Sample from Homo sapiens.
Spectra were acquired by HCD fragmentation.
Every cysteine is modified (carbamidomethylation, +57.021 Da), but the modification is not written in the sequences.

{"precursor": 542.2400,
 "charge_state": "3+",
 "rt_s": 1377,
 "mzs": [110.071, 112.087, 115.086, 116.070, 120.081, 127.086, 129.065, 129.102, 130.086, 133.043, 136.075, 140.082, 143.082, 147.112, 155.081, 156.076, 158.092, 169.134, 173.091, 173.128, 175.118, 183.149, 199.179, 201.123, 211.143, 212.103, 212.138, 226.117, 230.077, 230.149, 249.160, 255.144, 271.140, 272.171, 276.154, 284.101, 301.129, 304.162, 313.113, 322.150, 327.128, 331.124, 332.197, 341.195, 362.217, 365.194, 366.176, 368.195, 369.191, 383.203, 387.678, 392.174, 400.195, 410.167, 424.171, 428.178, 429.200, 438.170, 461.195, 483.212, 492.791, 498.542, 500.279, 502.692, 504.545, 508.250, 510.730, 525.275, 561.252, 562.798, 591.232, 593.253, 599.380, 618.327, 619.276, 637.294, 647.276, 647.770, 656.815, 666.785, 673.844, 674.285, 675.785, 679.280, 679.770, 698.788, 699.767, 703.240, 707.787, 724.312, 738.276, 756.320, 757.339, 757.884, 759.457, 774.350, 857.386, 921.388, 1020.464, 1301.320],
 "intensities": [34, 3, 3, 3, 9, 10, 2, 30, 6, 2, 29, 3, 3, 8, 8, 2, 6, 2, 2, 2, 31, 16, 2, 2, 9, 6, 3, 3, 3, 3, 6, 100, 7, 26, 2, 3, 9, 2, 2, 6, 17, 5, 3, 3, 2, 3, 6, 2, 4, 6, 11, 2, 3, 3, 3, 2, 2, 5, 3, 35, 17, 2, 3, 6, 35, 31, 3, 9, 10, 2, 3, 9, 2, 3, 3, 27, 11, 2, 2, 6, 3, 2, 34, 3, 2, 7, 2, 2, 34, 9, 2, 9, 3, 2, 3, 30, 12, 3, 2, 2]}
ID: LPGGDTYM(ox)HEGFER
Confidence: 0.99
Cleavages seen: 11 of 13
Stretches of unproven order: G4-D5, T6-Y7
Interpreted peaks: Imm-H 110.071; Imm-R-NH3 112.087; Imm-F 120.081; Imm-Y 136.075; y1-NH3 158.092; y1 175.118; a2 183.149; b2 211.143; internal PGG 212.103; y3++ 226.117; internal GGD 230.077; y2 304.162; internal PGGD 327.128; internal GGDT 331.124; y6++ 387.678; internal PGGDT 428.178; y7-CH4SO++ 429.200; y7++ 461.195; y13+++ 504.545; y4 508.250; y9-CH4SO++ 561.252; y9++ 593.253; y5-H2O 619.276; y5 637.294; y11-CH4SO++ 647.276; y12-CH4SO++ 675.785; y11++ 679.280; y12-H2O++ 698.788; y12++ 707.787; y13-CH4SO++ 724.312; y13++ 756.320; y6 774.350; y7-CH4SO 857.386; y7 921.388